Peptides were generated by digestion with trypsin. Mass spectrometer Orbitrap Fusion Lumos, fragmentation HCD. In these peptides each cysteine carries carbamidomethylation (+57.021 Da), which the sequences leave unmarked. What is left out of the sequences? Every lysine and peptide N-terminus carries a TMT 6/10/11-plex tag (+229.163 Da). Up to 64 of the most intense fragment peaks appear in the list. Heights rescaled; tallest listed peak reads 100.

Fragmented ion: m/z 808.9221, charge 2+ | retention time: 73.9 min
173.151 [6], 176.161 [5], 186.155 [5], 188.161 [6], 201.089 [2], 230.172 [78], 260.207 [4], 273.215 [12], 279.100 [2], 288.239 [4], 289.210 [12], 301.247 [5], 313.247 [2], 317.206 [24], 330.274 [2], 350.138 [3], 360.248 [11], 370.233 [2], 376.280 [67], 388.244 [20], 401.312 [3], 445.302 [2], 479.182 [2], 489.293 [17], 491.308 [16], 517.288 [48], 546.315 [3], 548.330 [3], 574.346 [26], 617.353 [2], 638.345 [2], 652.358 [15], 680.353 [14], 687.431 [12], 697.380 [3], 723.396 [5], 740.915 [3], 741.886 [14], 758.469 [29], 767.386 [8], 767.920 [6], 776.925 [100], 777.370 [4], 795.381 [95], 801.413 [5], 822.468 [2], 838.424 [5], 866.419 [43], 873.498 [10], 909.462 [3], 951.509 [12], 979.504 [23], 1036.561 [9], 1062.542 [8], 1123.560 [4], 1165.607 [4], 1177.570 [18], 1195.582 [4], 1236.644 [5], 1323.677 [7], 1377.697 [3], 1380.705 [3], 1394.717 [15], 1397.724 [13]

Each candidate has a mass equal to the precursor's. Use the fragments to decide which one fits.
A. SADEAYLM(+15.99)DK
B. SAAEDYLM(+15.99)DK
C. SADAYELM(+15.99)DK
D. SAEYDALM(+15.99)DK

SAEYDALM(+15.99)DK, listed as D. Matched ions (b and y): 7 for A, 7 for B, 7 for C and 11 for D.

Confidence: secure, 99%
Peak identities: internal AE 201.089 | tag ion 230.172 | internal YD 279.100 | a1 289.210 | b1 317.206 | internal YDA 350.138 | a2 360.248 | b2-H2O 370.233 | y1 376.280 | b2 388.244 | internal AEYD 479.182 | a3 489.293 | y2 491.308 | b3 517.288 | y3-CH4SO 574.346 | y3 638.345 | a4 652.358 | b4 680.353 | y4-CH4SO 687.431 | y5-CH4SO 758.469 | a5 767.386 | precursor-CH4SO++ 776.925 | b5-H2O 777.370 | b5 795.381 | y5 822.468 | a6 838.424 | b6 866.419 | y6-CH4SO 873.498 | a7 951.509 | b7 979.504 | y7-CH4SO 1036.561 | b8-CH4SO 1062.542 | y8-CH4SO 1165.607 | b9-CH4SO 1177.570 | y9-CH4SO 1236.644